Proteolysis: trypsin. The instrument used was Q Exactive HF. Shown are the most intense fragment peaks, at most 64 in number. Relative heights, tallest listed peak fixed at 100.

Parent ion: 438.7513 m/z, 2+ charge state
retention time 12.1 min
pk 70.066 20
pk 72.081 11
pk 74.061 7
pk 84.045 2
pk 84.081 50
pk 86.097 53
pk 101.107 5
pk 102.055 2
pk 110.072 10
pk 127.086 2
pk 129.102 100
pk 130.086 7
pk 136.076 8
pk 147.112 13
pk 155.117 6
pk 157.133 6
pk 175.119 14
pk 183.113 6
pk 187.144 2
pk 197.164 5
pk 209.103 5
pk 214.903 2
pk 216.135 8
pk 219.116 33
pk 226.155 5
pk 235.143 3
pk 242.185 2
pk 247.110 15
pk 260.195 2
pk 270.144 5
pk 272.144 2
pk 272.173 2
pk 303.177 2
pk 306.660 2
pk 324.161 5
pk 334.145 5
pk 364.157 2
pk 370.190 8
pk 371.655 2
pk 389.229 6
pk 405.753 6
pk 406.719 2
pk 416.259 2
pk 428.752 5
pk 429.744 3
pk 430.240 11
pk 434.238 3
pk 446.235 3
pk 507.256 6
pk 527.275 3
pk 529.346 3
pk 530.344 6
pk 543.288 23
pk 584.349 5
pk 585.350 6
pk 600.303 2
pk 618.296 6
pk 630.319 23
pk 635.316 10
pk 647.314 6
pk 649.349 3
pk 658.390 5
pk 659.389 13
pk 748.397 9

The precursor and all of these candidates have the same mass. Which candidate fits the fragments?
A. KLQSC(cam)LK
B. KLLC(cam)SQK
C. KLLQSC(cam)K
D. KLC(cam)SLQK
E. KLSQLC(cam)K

KLQSC(cam)LK, option A.

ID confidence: 99%
Peak annotations:
m/z 147.112: y1
m/z 260.195: y2
m/z 507.256: y4
m/z 635.316: y5
m/z 748.397: y6
m/z 242.185: b2
m/z 129.102: y1-18
m/z 130.086: y1-17
m/z 101.107: a1
m/z 429.744: parent-18(2+)
m/z 430.240: parent-17(2+)
m/z 84.045: Q-17 immonium
m/z 84.081: K-17 immonium
m/z 86.097: L/I immonium